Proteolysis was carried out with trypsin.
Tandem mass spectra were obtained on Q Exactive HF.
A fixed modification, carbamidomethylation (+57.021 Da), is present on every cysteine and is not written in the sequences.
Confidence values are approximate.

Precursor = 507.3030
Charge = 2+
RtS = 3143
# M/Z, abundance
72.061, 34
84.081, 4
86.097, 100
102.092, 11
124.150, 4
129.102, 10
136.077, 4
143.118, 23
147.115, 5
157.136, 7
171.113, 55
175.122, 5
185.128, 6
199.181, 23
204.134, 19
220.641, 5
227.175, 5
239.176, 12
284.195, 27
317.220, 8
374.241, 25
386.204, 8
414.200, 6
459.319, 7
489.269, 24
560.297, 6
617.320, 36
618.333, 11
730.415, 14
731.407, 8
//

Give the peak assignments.
Imm-K-NH3 = 84.081 | Imm-L/I = 86.097 | y1-H2O = 129.102 | a2 = 143.118 | y1 = 147.115 | int AI-CO = 157.136 | b2 = 171.113 | int AI = 185.128 | int II-CO = 199.181 | y2 = 204.134 | int II = 227.175 | b3 = 284.195 | y3 = 317.220 | y4 = 374.241 | y5 = 489.269 | y6 = 560.297 | y7 = 617.320 | y8 = 730.415

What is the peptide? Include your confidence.
VAIIGAN[Deamidated]GIGK [0.99]

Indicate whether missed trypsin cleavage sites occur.
The peptide contains none.

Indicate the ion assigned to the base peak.
Ion: Imm-L/I. m/z: 86.097. Corresponds to the immonium ion of leucine or isoleucine.